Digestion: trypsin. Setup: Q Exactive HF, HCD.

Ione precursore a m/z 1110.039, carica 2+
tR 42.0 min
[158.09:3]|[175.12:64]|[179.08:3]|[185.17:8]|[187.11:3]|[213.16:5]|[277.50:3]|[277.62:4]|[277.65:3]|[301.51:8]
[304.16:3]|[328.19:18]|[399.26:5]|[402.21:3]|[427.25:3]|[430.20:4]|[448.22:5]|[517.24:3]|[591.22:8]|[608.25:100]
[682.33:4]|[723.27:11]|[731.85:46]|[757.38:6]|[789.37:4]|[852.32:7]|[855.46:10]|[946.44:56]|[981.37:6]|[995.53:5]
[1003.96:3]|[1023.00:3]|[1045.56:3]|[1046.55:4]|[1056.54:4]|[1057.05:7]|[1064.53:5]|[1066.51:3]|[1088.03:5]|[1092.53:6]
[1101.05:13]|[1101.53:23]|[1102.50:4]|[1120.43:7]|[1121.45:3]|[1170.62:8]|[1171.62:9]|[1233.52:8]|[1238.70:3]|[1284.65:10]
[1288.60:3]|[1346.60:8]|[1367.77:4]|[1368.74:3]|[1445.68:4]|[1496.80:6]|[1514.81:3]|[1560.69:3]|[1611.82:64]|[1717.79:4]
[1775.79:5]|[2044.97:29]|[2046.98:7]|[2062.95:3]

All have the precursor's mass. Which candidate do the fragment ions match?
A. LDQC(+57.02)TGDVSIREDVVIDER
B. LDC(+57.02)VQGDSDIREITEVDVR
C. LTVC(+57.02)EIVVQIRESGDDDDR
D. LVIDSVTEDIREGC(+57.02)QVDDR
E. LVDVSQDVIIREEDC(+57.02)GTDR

E, that is, LVDVSQDVIIREEDC(+57.02)GTDR. Matches (b and y ions) = 4 for A, 3 for B, 3 for C, 5 for D and 21 for E.

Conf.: confident, 99%
Interpreted peaks: 158.09: y(1)-NH3; 175.12: y(1); 185.17: a(2); 187.11: int(VS); 213.16: b(2); 328.19: b(3); 399.26: a(4); 427.25: b(4); 430.20: int(DVSQ); 448.22: y(4); 591.22: y(5)-NH3; 608.25: y(5); 682.33: y(11)++; 723.27: y(6); 731.85: y(12)++; 757.38: b(7); 789.37: y(13)++; 852.32: y(7); 946.44: y(16)++; 981.37: y(8); 1003.96: y(17)++; 1023.00: b(18)++; 1101.05: parent-H2O++; 1101.53: parent-NH3++; 1120.43: y(9)-NH3; 1233.52: y(10)-NH3; 1238.70: b(11); 1346.60: y(11)-NH3; 1367.77: b(12); 1445.68: y(12)-NH3; 1496.80: b(13); 1560.69: y(13)-NH3; 1611.82: b(14); 1775.79: y(15)-NH3; 2044.97: b(18)